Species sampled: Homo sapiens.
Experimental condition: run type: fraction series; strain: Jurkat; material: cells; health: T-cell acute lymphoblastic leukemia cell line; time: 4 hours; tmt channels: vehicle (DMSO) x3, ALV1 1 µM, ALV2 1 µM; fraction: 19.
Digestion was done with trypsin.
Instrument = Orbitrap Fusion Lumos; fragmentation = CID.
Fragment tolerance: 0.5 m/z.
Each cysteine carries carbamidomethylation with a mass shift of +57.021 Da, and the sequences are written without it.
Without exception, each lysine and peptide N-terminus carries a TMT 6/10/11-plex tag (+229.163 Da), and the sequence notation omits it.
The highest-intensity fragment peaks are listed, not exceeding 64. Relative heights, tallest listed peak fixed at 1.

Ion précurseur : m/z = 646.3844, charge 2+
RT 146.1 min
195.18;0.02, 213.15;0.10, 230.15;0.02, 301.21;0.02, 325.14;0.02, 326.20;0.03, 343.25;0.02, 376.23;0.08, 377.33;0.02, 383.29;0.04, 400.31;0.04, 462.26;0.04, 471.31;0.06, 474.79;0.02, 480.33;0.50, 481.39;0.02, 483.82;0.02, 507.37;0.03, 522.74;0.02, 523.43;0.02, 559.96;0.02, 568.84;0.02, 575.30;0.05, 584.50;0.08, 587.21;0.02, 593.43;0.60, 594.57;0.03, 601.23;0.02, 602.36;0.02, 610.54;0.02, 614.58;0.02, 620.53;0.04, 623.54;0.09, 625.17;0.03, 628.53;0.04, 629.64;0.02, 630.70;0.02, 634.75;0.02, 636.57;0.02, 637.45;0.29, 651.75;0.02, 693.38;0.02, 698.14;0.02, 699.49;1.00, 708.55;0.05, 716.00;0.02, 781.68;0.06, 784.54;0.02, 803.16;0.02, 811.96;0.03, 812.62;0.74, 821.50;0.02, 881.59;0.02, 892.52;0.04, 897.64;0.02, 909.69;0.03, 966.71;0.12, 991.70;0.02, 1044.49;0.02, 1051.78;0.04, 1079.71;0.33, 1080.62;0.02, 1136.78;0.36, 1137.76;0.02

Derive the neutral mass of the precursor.
The neutral mass is 1290.754 Da, from (m/z − 1.00728) × 2.

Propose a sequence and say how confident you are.
  AVAIDLPGLGH [99%]

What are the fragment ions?
213.15 → y2
301.21 → b1
326.20 → y3
383.29 → y4
400.31 → b2
471.31 → b3
480.33 → y5
481.39 → y5 M+1
584.50 → b4
593.43 → y6
594.57 → y6 M+1
637.45 → prec-H2O(2+)
699.49 → b5
708.55 → y7
812.62 → b6
892.52 → y9
909.69 → b7
966.71 → b8
991.70 → y10
1051.78 → a9
1079.71 → b9
1080.62 → b9 M+1
1136.78 → b10
1137.76 → b10 M+1

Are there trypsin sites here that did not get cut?
No site was missed.